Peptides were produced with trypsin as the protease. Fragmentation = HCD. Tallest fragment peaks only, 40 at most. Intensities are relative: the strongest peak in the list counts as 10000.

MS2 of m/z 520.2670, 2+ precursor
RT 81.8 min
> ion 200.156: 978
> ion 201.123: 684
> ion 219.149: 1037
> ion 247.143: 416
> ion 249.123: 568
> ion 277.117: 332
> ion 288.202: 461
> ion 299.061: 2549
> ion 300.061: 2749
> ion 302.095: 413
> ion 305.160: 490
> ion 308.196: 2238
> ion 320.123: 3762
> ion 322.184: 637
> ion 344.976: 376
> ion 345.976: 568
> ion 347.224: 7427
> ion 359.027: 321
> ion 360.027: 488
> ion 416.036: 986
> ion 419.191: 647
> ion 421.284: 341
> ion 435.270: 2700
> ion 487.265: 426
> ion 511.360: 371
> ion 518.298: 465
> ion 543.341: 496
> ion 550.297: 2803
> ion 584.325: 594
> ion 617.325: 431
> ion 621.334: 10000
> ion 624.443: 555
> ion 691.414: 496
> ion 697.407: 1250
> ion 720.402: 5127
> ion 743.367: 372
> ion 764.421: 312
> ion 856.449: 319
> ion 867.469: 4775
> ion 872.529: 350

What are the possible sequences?
[Carbamyl]-EFVADIFR
ID confidence: probable, 90%

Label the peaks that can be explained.
| m/z | ion |
|---|---|
| 219.149 | int(FV-CO) |
| 247.143 | int(FV) |
| 305.160 | y2-NH3 |
| 320.123 | b2 |
| 322.184 | y2 |
| 419.191 | b3 |
| 435.270 | y3 |
| 550.297 | y4 |
| 621.334 | y5 |
| 720.402 | y6 |
| 867.469 | y7 |

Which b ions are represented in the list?
b2 and b3.

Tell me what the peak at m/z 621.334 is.
That's y5 at m/z 621.334, in other words the last 5 residues (ADIFR), charge 1+.

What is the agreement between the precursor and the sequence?
Calculated m/z: 520.2640; error: +5.8 ppm.